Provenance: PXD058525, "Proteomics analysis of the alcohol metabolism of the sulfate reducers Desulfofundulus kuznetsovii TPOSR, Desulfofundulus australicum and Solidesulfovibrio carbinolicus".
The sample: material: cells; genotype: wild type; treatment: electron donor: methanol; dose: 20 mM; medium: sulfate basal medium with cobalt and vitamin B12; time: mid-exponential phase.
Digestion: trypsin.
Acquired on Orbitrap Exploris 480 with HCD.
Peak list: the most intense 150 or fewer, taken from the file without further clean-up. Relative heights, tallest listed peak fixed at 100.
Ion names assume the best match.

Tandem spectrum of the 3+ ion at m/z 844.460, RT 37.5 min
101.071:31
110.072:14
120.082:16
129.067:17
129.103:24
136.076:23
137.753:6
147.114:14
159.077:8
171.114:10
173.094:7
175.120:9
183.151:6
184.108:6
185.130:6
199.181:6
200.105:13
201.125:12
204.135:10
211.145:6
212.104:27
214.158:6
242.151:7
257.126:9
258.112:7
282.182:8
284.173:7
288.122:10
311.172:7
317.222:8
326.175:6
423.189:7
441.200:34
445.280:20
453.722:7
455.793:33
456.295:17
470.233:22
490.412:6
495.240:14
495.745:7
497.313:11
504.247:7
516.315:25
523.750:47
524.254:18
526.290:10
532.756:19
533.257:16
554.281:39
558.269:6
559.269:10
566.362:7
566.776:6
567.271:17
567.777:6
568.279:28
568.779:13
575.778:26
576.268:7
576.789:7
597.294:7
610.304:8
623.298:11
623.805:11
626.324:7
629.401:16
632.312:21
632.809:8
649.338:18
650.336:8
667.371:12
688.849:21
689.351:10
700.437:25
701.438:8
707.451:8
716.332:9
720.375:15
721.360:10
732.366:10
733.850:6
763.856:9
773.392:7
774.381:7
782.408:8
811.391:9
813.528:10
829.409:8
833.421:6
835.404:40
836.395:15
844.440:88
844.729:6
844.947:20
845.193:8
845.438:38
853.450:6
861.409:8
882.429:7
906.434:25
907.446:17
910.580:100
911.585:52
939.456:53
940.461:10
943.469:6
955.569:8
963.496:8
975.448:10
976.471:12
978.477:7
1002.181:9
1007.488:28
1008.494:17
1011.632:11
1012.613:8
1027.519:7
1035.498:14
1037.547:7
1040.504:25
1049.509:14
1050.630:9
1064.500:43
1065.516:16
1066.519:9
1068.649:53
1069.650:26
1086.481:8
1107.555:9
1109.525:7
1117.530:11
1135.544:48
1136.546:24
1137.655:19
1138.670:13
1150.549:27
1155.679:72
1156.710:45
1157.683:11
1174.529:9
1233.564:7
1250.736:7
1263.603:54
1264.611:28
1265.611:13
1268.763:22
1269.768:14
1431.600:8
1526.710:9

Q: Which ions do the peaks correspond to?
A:
147.114	y1 +K
204.135	y2 +G
317.222	y3 +L
445.280	y5 +GA
516.315	y6 +A
629.401	y7 +L
700.437	y8 +A
813.528	y9 +L
910.580	y10 +P
455.793	y10++
1011.632	y11 +T
1068.649	y12 +G
1155.679	y13 +S
1268.763	y14 +L
649.338	b5
720.375	b6 +A
835.404	b7 +D
906.434	b8 +A
453.722	b8++
1007.488	b9 +T
504.247	b9++
1064.500	b10 +G
532.756	b10++
1135.544	b11 +A
568.279	b11++
1263.603	b12 +Q
632.312	b12++
688.849	b13++ +L
732.366	b14++ +S
811.391	b16++ +GT
129.103	y1-H2O
497.313	y11-H2O++
1050.630	y12-H2O
1137.655	y13-H2O
495.240	b9-H2O++
523.750	b10-H2O++
1117.530	b11-H2O
559.269	b11-H2O++
623.298	b12-H2O++
943.469	b19-NH3++
1107.555	a11
129.067	GA internal
159.077	TG internal
171.114	LG internal
173.094	AT internal
183.151	PL-CO internal
185.130	LA internal
200.105	AQ internal
201.125	LS internal
211.145	PL internal
214.158	QL-CO internal
242.151	QL internal
257.126	GAQ internal
258.112	ADA internal
282.182	PLA internal
288.122	DAT internal
101.071	imm Q
136.076	imm Y
456.295	y10++ isotope
495.745	b9-H2O++ isotope
524.254	b10-H2O++ isotope
533.257	b10++ isotope
568.779	b11++ isotope
623.805	b12-H2O++ isotope
632.809	b12++ isotope
650.336	b5 isotope
689.351	b13++ isotope
701.438	y8 isotope
911.585	y10 isotope
1008.494	b9 isotope
1069.650	y12 isotope
1136.546	b11 isotope
1264.611	b12 isotope
1265.611	b12 2nd isotope
1269.768	y14 isotope

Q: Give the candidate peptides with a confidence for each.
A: SREYLADATGAQLSGTPLALAGALGK - 0.99

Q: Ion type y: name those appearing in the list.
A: y1, y2, y3, y5, y6, y7, y8, y9, y10, y11, y12, y13 and y14.

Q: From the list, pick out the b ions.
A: b5, b6, b7, b8, b9, b10, b11, b12, b13, b14 and b16.